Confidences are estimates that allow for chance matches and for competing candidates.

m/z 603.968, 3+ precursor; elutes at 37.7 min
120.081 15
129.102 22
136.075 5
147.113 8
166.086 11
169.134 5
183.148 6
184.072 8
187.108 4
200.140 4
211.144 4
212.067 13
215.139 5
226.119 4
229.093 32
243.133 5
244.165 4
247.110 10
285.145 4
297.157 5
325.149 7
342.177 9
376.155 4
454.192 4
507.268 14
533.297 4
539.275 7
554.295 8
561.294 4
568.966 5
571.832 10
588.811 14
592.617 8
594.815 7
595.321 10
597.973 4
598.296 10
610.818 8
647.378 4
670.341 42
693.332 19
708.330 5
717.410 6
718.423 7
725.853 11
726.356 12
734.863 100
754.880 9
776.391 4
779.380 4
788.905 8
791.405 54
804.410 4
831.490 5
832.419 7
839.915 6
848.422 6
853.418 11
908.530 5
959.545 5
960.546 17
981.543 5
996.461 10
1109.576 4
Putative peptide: NNIEYVRDIGEGAFGR
Probability correct: 0.99
Mods: none | Calculated mass: 1808.8806 Da | Explained intensity: 57% | Bonds covered: 8 of 15 | Order taken from the database: R7-I9, G10-E11, G12-R16
Marked peaks:
507.27  y5
693.33  y7
539.28  y10++
588.81  y11++
670.34  y12++
734.86  y13++
791.41  y14++
848.42  y15++
229.09  b2
342.18  b3
725.85  y13-H2O++
726.36  y13-NH3++
839.92  y15-NH3++
212.07  b2-NH3
325.15  b3-NH3
454.19  b4-NH3
598.30  prec-NH3+++
215.14  internal IE-CO
243.13  internal IE
120.08  imm. F
136.08  imm. Y

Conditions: Fragmentation = HCD. These are synthetic peptides, not a digest.